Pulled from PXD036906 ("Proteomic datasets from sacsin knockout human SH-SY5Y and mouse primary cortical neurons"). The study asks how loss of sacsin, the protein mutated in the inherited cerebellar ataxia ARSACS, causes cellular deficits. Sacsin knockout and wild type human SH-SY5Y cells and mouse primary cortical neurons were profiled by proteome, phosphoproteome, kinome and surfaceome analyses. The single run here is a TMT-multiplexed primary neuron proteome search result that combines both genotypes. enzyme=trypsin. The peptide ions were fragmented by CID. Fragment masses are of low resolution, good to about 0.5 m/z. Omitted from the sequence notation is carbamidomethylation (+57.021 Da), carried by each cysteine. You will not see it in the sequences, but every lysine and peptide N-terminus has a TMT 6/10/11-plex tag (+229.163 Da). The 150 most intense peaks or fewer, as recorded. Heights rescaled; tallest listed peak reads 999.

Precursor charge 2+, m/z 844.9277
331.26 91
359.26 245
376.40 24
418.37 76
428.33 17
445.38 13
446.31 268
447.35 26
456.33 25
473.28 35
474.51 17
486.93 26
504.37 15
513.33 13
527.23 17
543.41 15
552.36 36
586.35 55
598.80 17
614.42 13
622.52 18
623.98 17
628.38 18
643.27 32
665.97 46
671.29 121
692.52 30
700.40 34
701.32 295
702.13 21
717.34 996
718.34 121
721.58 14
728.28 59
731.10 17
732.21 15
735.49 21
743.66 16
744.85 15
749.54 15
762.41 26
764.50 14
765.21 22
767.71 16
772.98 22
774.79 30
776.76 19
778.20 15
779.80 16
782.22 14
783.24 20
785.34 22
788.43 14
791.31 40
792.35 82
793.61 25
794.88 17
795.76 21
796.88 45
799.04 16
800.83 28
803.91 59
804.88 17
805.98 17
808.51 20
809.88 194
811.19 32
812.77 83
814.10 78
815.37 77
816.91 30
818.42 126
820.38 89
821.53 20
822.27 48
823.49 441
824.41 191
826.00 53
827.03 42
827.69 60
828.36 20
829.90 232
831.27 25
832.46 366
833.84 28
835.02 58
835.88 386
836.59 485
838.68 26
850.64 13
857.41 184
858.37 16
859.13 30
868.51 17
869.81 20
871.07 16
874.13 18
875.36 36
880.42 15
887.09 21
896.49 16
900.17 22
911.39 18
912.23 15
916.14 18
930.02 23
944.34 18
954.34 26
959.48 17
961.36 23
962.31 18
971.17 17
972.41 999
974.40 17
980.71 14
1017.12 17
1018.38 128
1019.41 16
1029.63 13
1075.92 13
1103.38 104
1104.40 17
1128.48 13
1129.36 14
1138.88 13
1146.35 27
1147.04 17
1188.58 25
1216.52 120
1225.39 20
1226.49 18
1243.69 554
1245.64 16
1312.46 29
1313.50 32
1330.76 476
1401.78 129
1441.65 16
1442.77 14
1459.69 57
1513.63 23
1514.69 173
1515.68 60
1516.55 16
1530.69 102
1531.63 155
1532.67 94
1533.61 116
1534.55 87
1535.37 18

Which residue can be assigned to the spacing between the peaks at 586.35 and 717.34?
A residue mass of 131.04, that of methionine (M), matches the observed gap of 130.99.

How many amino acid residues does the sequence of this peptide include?
Length: 13 residues.

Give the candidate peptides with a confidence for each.
ESPQGEDMLNAIR
ID confidence: high
Also possible: none found

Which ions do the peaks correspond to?
972.41 is b7, 717.34 is y6, 1243.69 is y11, 1330.76 is y12, 835.88 is prec-H2O²⁺, 832.46 is y7, 446.31 is b2, 359.26 is y3 or b1, 857.41 is b6, 1514.69 is b12, 1401.78 is b11, 1018.38 is y9, 671.29 is b4, 718.34 is y6 M+1, 1216.52 is b9, 1103.38 is b8, 331.26 is a1, 815.37 is y7-NH3, 418.37 is a2, 1515.68 is b12 M+1, 728.28 is b5, 586.35 is y5, 473.28 is y4, 643.27 is a4, 954.34 is b7-H2O, 447.35 is b2 M+1, 456.33 is y4-NH3, 1188.58 is a9, 961.36 is y8, 1104.40 is b8 M+1, 1019.41 is y9 M+1, 858.37 is b6 M+1

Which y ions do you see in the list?
y4, y5, y6, y7, y8, y9, y11 and y12.

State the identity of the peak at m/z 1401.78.
What appears at m/z 1401.78 is b11, namely the first 11 residues (ESPQGEDMLNA), charge 1+.

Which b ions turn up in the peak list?
b2, b4, b5, b6, b7, b8, b9, b11 and b12.

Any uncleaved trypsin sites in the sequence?
Zero missed sites.